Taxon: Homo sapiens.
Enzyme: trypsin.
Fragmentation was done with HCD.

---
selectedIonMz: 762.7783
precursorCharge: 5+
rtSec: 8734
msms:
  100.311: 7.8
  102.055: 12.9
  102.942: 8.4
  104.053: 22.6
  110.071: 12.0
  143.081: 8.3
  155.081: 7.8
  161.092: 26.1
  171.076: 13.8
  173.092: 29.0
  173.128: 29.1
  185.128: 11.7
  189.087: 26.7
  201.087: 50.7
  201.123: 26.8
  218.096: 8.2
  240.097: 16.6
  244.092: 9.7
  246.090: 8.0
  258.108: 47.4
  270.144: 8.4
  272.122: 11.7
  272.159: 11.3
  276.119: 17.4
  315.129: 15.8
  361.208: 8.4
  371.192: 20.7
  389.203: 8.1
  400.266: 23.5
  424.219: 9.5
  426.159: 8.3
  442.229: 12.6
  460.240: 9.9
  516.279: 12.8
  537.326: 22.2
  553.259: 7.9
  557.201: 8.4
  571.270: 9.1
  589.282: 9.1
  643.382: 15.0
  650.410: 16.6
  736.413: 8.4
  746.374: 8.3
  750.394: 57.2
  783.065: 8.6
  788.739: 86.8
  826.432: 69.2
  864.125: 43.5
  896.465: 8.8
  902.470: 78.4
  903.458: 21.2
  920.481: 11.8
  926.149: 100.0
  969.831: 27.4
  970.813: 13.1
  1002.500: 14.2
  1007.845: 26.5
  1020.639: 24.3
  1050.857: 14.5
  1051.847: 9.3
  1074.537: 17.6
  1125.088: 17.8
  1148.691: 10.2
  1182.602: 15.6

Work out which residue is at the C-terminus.
K = lysine.

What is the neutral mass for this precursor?
3808.855 Da, the result of (m/z minus 1.00728) times 5.

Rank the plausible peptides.
TSSLAEAENMADLIDGYC(cam)RLQGEHQGSLIIHPRK
Conf.: 99%

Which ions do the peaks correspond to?
102.055 (imm(E)); 104.053 (imm(M)); 110.071 (imm(H)); 161.092 (a2+); 171.076 (b2-H2O+); 173.092 (int. AE-CO); 173.128 (int. SL-CO); 185.128 (int. LA); 189.087 (b2+); 201.087 (int. AE); 201.123 (int. SL); 218.096 (int. NM-CO); 244.092 (int. EN); 246.090 (int. NM); 258.108 (b3-H2O+); 272.122 (int. AEA); 272.159 (int. SLA); 276.119 (b3+); 315.129 (int. AEN); 361.208 (a4+); 371.192 (b4-H2O+); 389.203 (b4+); 400.266 (y3+); 442.229 (b5-H2O+); 460.240 (b5+); 537.326 (y4+); 571.270 (b6-H2O+); 589.282 (b6+); 643.382 (y11++); 650.410 (y5+); 736.413 (y13++); 750.394 (y19+++); 788.739 (y20+++); 826.432 (y21+++); 864.125 (y22+++); 902.470 (y23+++); 926.149 (y24+++); 969.831 (y25+++); 1007.845 (y26+++); 1020.639 (y9+); 1050.857 (y27+++); 1074.537 (y28+++); 1125.088 (y19++); 1148.691 (y10+); 1182.602 (y20++)

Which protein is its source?
Protein-tyrosine kinase 2-beta (PTK2B, Q14289), residues 335 to 368.

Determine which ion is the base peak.
Ion y24+++ is the peak at m/z 926.149: the last 24 residues (ADLIDGYCRLQGEHQGSLIIHPRK), charge 3+.